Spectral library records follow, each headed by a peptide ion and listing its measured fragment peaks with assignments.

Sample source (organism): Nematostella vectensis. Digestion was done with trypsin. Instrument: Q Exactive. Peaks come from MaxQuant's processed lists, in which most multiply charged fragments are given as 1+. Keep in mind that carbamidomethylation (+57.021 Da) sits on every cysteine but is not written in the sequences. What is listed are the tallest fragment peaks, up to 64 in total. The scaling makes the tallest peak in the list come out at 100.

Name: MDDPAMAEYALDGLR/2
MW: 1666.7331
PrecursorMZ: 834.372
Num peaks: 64
120.081 14
129.102 9
136.076 5 Imm-Y
141.102 9 internal PA-CO
147.113 3
157.133 4 internal AL-CO
169.097 28 internal PA
175.119 23 y1+
185.128 24 internal AL
186.123 3
203.085 4 internal AM
213.087 9 internal DP
217.137 11
219.079 3 a2+
235.119 3
240.134 3
245.132 5
247.074 5 b2+
261.091 3
271.148 21
284.123 18 internal DPA
300.137 13 internal PAM
316.169 35
345.224 51 y3+
362.100 22 b3+
371.175 4 internal PAMA
373.167 4
401.257 5
429.252 3
435.192 3
451.231 4
459.158 3 b4+
460.249 9 y4+
486.197 3
500.216 5 internal PAMAE
512.181 4 b5-H2O+
530.193 23 b5+
573.338 10 y5+
576.255 4
580.273 4
585.243 4
601.225 4
644.373 21 y6+
651.311 15
661.232 10 b6+
732.269 5 b7+
780.350 17
807.435 48 y7+
817.404 3
851.392 22
852.381 5
936.480 55 y8+
938.474 3
962.431 5
979.453 19
1007.515 100 y9+
1066.514 3
1108.490 32
1138.556 52 y10+
1140.553 5
1209.599 22 y11+
1239.531 69
1306.642 33 y12+
1352.621 15
ID confidence: 99%

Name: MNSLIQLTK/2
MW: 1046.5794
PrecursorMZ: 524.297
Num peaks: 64
74.061 4 Imm-T
84.045 6 Imm-Q-NH3
84.081 14 Imm-K-NH3
86.097 100 Imm-L/I
87.056 4 Imm-N
88.040 3
89.071 4
101.071 4 Imm-Q
102.055 6
104.053 38 Imm-M
110.072 19
120.081 21
129.102 22 y1-H2O+
130.050 3
130.086 5 y1-NH3+
131.118 2
136.075 9
147.076 7
147.113 11 y1+
157.134 2
159.091 2
169.097 4
169.134 2
173.128 4
175.119 6
183.113 3
185.165 2
199.180 5
200.103 4
200.139 3
201.069 4
201.124 7
213.086 4
215.139 4
219.149 12
223.155 8
227.175 2
228.134 3
229.064 5 b2-NH3+
229.117 3
233.165 3
242.150 3
244.165 3
246.092 6 b2+
247.144 8
248.161 2 y2+
251.150 8
285.155 3
294.155 2
361.242 3 y3+
401.184 5
548.281 8
575.279 4
602.387 6 y5+
612.324 3
650.321 4
715.469 3 y6+
796.441 2
797.444 5
798.460 2
801.446 2
802.503 8 y7+
819.425 2
820.437 4
ID confidence: 99%